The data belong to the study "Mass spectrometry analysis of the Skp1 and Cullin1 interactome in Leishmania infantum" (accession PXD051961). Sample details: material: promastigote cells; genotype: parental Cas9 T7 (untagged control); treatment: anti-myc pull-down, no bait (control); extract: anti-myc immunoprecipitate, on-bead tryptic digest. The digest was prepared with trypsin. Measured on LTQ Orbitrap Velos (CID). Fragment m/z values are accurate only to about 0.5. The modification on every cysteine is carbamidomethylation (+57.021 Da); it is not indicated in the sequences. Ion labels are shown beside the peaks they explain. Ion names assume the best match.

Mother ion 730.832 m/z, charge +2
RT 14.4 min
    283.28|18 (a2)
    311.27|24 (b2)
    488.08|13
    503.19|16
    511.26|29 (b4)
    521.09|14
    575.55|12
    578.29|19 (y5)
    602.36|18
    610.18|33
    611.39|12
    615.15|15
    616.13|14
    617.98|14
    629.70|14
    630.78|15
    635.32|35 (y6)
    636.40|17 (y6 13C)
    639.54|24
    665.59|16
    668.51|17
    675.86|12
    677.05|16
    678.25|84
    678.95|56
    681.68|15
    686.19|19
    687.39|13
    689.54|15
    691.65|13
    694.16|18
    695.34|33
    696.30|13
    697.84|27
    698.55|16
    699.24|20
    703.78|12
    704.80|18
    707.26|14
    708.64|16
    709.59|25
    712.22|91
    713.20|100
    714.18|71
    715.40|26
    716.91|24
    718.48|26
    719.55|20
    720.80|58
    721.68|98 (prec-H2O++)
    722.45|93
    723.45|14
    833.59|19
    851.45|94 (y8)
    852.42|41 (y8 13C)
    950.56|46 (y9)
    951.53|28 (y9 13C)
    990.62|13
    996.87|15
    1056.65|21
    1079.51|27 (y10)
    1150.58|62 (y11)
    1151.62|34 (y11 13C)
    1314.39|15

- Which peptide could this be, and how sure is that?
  {"YFAEVESGSDTQK": "confident"}

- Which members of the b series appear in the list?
  b2 and b4.

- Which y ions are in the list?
  y5, y6, y8, y9, y10 and y11.

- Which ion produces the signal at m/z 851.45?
  Peak m/z 851.45 -> y8: the last 8 residues (ESGSDTQK), charge 1+.

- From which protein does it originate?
  14-3-3_protein_2_-_putative (LINF_110008400, A0A6L0WU68), residues 137 to 149.